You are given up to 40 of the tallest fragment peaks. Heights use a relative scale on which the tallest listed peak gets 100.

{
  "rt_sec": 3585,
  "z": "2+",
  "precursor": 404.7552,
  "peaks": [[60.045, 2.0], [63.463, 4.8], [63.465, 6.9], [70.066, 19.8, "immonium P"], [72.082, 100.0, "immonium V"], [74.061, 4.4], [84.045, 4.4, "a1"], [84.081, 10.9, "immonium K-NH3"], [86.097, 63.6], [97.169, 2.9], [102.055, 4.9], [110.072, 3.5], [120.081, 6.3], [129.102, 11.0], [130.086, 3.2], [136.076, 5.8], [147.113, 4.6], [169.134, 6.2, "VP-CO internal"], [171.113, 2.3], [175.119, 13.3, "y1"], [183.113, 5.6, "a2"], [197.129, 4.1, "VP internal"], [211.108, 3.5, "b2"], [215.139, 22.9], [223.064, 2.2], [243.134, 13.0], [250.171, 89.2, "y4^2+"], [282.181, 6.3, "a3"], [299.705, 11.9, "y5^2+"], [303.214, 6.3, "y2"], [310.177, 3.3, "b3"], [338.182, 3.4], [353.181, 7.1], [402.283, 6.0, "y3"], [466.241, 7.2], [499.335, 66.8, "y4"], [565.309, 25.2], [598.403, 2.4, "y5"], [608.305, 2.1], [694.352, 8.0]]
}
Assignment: [Gln->pyro-Glu]-QVVPVKR
P(correct): 99%
Lower-ranked matches: none close
Mods: cyclisation to pyroglutamate on the N-terminus
Elemental formula: C37H65N11O9
Precursor mass error: -1.0 ppm
Bond coverage: 5 of 6
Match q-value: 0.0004
Residues whose order the peaks leave open: Q1-V2

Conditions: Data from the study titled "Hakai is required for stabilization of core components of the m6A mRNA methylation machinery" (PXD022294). Organism of origin: Drosophila melanogaster. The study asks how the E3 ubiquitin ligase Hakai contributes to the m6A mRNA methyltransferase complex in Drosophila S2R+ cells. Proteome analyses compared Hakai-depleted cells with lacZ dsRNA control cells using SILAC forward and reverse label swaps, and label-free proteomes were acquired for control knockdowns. Sample conditions: strain: S2R+; material: cells; genotype: control knockdown (lacZ dsRNA). Peptides were generated by digestion with trypsin. Fragmentation was carried out by HCD, with Q Exactive Plus as the instrument.